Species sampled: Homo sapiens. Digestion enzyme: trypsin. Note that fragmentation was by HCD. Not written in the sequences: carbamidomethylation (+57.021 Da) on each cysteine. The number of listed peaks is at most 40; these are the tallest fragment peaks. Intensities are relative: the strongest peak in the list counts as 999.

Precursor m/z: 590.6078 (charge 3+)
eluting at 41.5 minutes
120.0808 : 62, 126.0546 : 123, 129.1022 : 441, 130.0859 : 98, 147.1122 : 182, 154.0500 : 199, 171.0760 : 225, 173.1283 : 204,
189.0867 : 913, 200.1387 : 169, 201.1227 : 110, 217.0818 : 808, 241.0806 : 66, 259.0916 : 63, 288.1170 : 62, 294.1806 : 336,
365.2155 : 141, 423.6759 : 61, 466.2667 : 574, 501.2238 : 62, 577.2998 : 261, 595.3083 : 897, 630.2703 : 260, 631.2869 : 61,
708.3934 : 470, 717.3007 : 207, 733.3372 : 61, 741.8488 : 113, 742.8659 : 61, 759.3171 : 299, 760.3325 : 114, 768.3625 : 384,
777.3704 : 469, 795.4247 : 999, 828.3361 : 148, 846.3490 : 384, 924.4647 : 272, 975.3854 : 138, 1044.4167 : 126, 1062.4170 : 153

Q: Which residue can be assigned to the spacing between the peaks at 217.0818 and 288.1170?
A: The difference is 71.0352, which corresponds to alanine (A), residue mass 71.0371.

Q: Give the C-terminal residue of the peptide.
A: Lysine, K.

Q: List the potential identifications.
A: SEAKDGEEESLQ(deam)TAFK - confident

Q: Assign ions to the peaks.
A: 120.0808 (imm F), 129.1022 (y1-H2O), 130.0859 (y1-NH3), 147.1122 (y1), 173.1283 (int. SL-CO), 189.0867 (a2), 200.1387 (int. AK), 201.1227 (int. SL), 217.0818 (b2), 241.0806 (int. EE-H2O), 259.0916 (int. EE), 288.1170 (b3), 294.1806 (y2), 365.2155 (y3), 423.6759 (b8^2), 466.2667 (y4), 577.2998 (y5-H2O), 595.3083 (y5), 708.3934 (y6), 717.3007 (b7), 733.3372 (y13-NH3^2), 741.8488 (y13^2), 768.3625 (y14-H2O^2), 777.3704 (y14^2), 795.4247 (y7), 828.3361 (b8-H2O), 846.3490 (b8), 924.4647 (y8), 975.3854 (b9), 1044.4167 (b10-H2O), 1062.4170 (b10)